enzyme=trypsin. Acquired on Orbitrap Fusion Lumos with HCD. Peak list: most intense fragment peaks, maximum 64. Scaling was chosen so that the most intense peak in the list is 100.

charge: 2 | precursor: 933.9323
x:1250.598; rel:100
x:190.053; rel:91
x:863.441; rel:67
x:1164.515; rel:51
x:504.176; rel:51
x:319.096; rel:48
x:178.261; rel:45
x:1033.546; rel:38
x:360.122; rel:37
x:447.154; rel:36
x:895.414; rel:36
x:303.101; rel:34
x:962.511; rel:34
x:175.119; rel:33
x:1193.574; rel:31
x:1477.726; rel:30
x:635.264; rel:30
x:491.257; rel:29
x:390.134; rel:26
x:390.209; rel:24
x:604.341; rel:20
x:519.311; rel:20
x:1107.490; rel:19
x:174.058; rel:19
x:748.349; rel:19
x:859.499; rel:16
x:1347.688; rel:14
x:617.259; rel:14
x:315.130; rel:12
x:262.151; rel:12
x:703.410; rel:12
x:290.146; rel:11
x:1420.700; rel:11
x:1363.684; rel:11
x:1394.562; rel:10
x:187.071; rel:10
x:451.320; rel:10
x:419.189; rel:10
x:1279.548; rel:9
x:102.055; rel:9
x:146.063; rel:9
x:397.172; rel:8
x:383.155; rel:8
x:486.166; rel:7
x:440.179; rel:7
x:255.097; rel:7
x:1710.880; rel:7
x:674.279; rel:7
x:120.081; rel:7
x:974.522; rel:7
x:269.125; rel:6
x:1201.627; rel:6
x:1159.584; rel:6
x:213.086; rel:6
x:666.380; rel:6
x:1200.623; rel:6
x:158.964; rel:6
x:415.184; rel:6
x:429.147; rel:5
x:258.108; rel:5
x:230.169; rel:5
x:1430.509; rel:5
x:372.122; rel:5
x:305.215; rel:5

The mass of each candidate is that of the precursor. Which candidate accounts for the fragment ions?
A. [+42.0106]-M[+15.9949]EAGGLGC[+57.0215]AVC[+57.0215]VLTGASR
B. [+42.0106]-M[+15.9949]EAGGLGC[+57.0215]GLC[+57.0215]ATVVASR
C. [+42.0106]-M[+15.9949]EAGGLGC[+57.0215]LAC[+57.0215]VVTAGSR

Choice A ([+42.0106]-M[+15.9949]EAGGLGC[+57.0215]AVC[+57.0215]VLTGASR). Matches among the b and y ions: 21 for A, 17 for B and 17 for C.

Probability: 0.99
Ion assignments: E immonium at 102.055, y1 at 175.119, b1 at 190.053, b2-CH4SO at 255.097, internal-EAG at 258.108, y2 at 262.151, internal-EAGG at 315.130, b2 at 319.096, b3-H2O at 372.122, b4-CH4SO at 383.155, b3 at 390.134, y4 at 390.209, b4-H2O at 429.147, b5-CH4SO at 440.179, b4 at 447.154, b5-H2O at 486.166, y5 at 491.257, b5 at 504.176, y6 at 604.341, b6 at 617.259, b7 at 674.279, y7 at 703.410, y8 at 863.441, y9 at 962.511, y10 at 1033.546, y11 at 1193.574, y12 at 1250.598, y13 at 1363.684, y14 at 1420.700, y15 at 1477.726